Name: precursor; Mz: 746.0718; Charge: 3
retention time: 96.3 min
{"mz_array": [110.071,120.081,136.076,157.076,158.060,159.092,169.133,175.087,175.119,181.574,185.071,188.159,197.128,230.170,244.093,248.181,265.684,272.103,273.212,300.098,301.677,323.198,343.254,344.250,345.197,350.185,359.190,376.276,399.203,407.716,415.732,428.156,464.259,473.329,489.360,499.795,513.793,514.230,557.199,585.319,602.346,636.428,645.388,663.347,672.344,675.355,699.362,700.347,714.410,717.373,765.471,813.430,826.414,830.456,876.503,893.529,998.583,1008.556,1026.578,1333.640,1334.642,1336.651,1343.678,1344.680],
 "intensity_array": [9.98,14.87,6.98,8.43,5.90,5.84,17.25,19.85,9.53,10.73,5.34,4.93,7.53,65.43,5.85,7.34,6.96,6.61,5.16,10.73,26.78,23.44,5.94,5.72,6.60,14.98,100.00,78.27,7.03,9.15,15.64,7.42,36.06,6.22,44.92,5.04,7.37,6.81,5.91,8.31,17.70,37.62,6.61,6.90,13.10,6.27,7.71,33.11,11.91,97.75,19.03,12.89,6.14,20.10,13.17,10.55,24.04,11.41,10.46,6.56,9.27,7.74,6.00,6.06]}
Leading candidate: [TMT6plex]-RTDDIPVW[Oxidation]DQEFLK[TMT6plex]
Confidence: more likely than not, 75%
Measured neutral mass: 2235.194 Da
Fragment matches: 359.190 = b4 2+ | 717.373 = b4 | 376.276 = y1 | 230.170 = cleaved tag | 489.360 = y2 | 636.428 = y3 | 464.259 = b6 2+ | 700.347 = b4-NH3 | 301.677 = b3 2+ | 998.583 = a7 | 830.456 = b5 | 765.471 = y4 | 602.346 = b3 | 169.133 = internal PV-CO | 415.732 = b5 2+ | 350.185 = b4-H2O 2+ | 120.081 = imm. F | 876.503 = y5-NH3 | 672.344 = b9 2+ | 813.430 = b5-NH3 | 1008.556 = y6 | 893.529 = y5 | 1026.578 = b7 | 585.319 = b3-NH3 | 699.362 = b4-H2O | 197.128 = internal PV | 513.793 = b7 2+ | 399.203 = internal PVW[Oxidation] | 514.230 = internal PVW[Oxidation]D | 1344.680 = b9 iso1 | 1343.678 = b9 | 244.093 = internal DQ | 159.092 = imm. W

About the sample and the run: Sample organism: Mus musculus. Experimental condition: strain: C57BL/6J background; material: hippocampus; time: postnatal day 20; extract: total proteome (phospho-enrichment flow-through), high-pH reversed-phase fraction; tmt mix: 5 control and 5 Ndr1/2 double knockout hippocampi; fraction: high-pH fraction 4. Enzyme: trypsin. Recorded with HCD fragmentation (instrument: Orbitrap Eclipse).